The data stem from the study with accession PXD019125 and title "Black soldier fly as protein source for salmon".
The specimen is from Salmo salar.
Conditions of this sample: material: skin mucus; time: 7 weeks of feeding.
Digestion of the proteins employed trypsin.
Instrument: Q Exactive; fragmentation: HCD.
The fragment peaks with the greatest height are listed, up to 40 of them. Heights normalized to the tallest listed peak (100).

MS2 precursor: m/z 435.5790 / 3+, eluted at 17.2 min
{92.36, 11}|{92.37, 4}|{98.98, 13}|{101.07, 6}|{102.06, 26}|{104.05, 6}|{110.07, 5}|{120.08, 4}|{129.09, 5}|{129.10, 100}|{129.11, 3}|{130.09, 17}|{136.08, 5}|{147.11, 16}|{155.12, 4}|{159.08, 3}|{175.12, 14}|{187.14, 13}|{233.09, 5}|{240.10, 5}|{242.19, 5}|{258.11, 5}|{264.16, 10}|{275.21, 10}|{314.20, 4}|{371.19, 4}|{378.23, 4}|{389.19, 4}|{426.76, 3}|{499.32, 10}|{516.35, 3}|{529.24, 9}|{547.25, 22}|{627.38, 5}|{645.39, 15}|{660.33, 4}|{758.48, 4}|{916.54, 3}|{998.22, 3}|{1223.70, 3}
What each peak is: y1-H2O 129.10; immonium E 102.06; b5 547.25; y1-NH3 130.09; y1 147.11; y5 645.39; y2 275.21; y4-NH3 499.32; b5-H2O 529.24; immonium Q 101.07; immonium M 104.05; y5-H2O 627.38; y5-H2O²⁺ 314.20; y6 758.48; b3 389.19; b6 660.33; y8 916.54; y4 516.35
Best candidate: KMESALEQLKK (secure, 99%)
Formula: C56H101N15O18S
Monoisotopic mass: 1303.7170 Da
Mass error: -1.4 ppm
Cleavages seen: 6 of 10
Protein: Transaldolase (LOC106587773, A0ABM3E089)
Location: 11-21
Order taken from the database: K1-E3, S4-A5, Q8-L9